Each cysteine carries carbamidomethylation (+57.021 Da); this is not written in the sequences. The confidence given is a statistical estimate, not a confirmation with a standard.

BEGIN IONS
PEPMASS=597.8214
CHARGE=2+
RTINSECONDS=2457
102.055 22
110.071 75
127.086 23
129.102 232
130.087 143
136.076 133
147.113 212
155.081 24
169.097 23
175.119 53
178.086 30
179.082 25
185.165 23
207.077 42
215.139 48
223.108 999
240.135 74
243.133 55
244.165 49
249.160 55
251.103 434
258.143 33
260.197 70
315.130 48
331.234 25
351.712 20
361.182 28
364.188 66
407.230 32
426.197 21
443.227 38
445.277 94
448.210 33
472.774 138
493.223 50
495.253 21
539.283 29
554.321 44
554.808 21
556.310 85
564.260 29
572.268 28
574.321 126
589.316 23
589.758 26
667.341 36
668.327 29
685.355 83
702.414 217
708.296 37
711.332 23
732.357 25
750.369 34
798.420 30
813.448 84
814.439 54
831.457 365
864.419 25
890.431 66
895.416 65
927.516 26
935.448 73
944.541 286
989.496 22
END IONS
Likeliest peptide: SYIEKENALK
Confidence in the match: 0.99
Other candidates: none found
Explained intensity: 78%
Bond coverage: 8 of 9
Measured neutral mass: 1193.628 Da
Assignments:
102.055	Imm-E
129.102	y1-H2O
130.087	y1-NH3
136.076	Imm-Y
147.113	y1
215.139	int. IE-CO
223.108	a2
240.135	int. EK-H2O
243.133	int. IE
251.103	b2
258.143	int. EK
260.197	y2
315.130	int. ENA
331.234	y3
351.712	y6++
364.188	b3
407.230	y7-H2O++
443.227	int. KENA
445.277	y4
472.774	y8++
556.310	y5-H2O
574.321	y5
702.414	y6
732.357	b6-H2O
750.369	b6
813.448	y7-H2O
814.439	y7-NH3
831.457	y7
927.516	y8-NH3
935.448	b8
944.541	y8

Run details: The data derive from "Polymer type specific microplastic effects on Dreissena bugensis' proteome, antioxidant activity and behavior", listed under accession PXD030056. The sample was prepared from Dreissena rostriformis bugensis. Sample details: material: digestive gland. The peptides come from proteins digested with trypsin. MS used: Q Exactive HF-X.